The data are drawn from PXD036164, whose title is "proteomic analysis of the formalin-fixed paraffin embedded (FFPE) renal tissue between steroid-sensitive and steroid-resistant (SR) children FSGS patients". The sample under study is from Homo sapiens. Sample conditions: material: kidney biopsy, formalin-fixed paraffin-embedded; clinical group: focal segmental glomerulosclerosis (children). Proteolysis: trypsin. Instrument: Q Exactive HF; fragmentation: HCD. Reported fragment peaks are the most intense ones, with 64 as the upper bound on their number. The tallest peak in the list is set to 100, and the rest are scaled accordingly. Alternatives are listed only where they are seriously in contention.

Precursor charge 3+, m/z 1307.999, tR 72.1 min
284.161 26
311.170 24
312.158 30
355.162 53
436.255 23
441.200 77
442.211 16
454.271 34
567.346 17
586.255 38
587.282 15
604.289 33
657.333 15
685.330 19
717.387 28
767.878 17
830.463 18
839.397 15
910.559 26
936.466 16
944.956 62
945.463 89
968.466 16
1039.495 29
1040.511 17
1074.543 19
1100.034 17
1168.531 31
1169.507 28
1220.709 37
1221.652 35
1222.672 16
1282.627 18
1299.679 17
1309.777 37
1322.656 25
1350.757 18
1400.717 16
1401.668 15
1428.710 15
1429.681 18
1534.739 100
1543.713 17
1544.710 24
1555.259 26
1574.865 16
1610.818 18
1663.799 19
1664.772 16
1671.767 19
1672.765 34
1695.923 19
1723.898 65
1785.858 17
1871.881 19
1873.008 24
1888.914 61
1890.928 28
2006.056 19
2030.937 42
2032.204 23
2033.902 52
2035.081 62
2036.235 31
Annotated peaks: y(5) (604.29), y(6) (717.39), y(7) (830.46), y(9) (1074.54), y(11) (1322.66), y(13) (1534.74), y(13)^2 (767.88), y(14) (1663.80), y(16) (1888.91), y(16)^2 (944.96), y(18) (2030.94), y(20)^2 (1100.03), b(5) (586.26), b(6) (685.33), b(12) (1400.72), b(14) (1610.82), b(15) (1723.90), y(5)-NH3 (587.28), y(16)-NH3 (1871.88), a(6) (657.33), a(15) (1695.92), int(PDV) (312.16), int(PQE) (355.16), int(PDVE) (441.20), y(16)^2 iso1 (945.46)
Proposed sequence: [Gln->pyro-Glu]-QVYPDVEPGYLRPLIPAAAPQEPDTFEDIINDVEK
Estimated probability: 90%
Chemical formula: C179H269N41O58
Monoisotopic mass: 3920.9360 Da
Share of listed intensity explained: 49%
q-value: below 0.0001
Species: Homo sapiens
Measured neutral mass: 3920.975 Da
Order taken from the database: Q1-D5, E7-R12, P13-L14, P16-A17, P20-Q21, P23-D24, T25-F26, E27-D28, N31-K35